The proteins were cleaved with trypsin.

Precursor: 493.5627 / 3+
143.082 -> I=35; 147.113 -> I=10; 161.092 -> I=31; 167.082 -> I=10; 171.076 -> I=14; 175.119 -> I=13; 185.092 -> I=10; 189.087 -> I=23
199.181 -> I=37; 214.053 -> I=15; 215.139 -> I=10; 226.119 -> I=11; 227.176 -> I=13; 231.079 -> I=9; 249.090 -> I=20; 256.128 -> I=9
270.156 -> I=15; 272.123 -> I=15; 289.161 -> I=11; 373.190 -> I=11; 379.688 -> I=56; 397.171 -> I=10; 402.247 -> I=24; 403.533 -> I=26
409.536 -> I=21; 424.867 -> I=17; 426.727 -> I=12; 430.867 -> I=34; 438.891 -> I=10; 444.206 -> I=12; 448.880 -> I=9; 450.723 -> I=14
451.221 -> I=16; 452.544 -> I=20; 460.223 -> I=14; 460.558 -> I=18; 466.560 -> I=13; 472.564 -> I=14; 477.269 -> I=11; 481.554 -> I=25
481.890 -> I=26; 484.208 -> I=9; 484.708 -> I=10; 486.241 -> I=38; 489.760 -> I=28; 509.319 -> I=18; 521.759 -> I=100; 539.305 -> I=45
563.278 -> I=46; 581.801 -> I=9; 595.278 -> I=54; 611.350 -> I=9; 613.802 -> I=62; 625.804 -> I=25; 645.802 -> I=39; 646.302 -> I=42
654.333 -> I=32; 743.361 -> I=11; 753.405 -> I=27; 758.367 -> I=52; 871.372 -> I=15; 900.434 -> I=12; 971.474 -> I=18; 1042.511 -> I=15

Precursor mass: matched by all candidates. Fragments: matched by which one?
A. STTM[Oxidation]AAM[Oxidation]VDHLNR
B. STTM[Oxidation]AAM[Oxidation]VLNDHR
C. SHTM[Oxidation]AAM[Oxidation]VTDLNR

A, which is STTM[Oxidation]AAM[Oxidation]VDHLNR. Tally of matched b and y ions: 16 for A, 12 for B and 3 for C.

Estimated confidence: 99%
Peak identities:
- 161.092: a2
- 171.076: b2-H2O
- 175.119: y1
- 189.087: b2
- 270.156: y4²⁺
- 272.123: b3-H2O
- 289.161: y2
- 402.247: y3
- 430.867: y11³⁺
- 444.206: b5-CH4SO
- 450.723: y7²⁺
- 486.241: y8²⁺
- 489.760: y9-CH4SO²⁺
- 521.759: y9²⁺
- 539.305: y4
- 563.278: y10-CH4SO²⁺
- 595.278: y10²⁺
- 613.802: y11-CH4SO²⁺
- 645.802: y11²⁺
- 646.302: y11²⁺ 13C
- 654.333: y5
- 753.405: y6
- 900.434: y7
- 971.474: y8
- 1042.511: y9